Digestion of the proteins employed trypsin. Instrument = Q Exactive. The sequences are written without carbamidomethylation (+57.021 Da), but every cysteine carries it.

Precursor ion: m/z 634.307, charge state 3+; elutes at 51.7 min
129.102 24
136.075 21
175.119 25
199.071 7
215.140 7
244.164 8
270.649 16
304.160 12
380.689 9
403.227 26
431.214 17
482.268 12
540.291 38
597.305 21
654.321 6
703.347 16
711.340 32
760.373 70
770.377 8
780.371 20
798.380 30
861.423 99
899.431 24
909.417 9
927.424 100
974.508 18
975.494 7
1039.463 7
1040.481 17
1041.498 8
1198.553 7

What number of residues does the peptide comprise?
It has 17 residues.

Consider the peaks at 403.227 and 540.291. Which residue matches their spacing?
The two peaks differ by 137.064; this matches histidine (H), residue mass 137.059.

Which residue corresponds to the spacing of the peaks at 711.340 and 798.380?
Gap 87.040: serine (S), residue mass 87.032.

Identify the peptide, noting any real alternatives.
RPIDDGGSEITGYHVER [99%]

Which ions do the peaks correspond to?
136.075 [Imm-Y] | 175.119 [y1] | 215.140 [IT internal] | 270.649 [y4 2+] | 304.160 [y2] | 380.689 [y6 2+] | 403.227 [y3] | 431.214 [y7 2+] | 482.268 [b4] | 540.291 [y4] | 597.305 [b5] | 654.321 [b6] | 703.347 [y5] | 711.340 [b7] | 760.373 [y6] | 770.377 [a8] | 780.371 [b8-H2O] | 798.380 [b8] | 861.423 [y7] | 909.417 [b9-H2O] | 927.424 [b9] | 974.508 [y8] | 1040.481 [b10] | 1198.553 [b12]

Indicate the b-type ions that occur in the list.
b4, b5, b6, b7, b8, b9, b10 and b12.

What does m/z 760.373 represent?
Peak at m/z 760.373, assigned y6: the last 6 residues (GYHVER), charge 1+.

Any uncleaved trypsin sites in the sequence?
Zero.